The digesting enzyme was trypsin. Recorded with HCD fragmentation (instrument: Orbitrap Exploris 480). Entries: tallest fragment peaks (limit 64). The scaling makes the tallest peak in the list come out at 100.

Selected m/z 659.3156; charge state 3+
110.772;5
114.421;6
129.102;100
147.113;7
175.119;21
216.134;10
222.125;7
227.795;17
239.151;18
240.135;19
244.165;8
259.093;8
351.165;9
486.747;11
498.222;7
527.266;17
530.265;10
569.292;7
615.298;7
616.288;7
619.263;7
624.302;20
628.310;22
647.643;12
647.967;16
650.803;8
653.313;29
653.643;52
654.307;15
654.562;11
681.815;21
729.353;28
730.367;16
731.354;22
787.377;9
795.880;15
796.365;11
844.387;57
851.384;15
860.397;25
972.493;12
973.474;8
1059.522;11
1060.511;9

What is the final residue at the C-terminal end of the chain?
The residue is arginine (R).

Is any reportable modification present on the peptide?
No reportable modification.

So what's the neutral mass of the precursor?
1974.925 Da; that is (m/z − 1.00728) times 3.

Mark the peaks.
y1 +R at 175.119; y4 +SQH at 527.266; y5 +T at 628.310; y7 +DT at 844.387; y8 +K at 972.493; y8^2+ at 486.747; y9 +S at 1059.522; y9^2+ at 530.265; y12^2+ +DST at 681.815; y13^2+ +V at 731.354; y14^2+ +E at 795.880; y15^2+ +E at 860.397; b6 at 729.353; b11^2+ at 624.302; y11-18^2+ at 615.298; y15-18^2+ at 851.384; b2-18 at 239.151; b2-17 at 240.135; b4-17 at 498.222; parent-18^3+ at 653.313; parent-17^3+ at 653.643; internal SK at 216.134; internal EE at 259.093

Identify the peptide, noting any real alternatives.
QKEEVDSTSKDTTSQHR (confidence 99%)

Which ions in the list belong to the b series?
b6 and b11.

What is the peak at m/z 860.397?
Assignment for m/z 860.397: y15^2+, i.e. the last 15 residues (EEVDSTSKDTTSQHR), charge 2+.

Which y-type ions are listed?
y1, y4, y5, y7, y8, y9, y12, y13, y14 and y15.

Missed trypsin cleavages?
The sequence shows 2: after K2 and K10.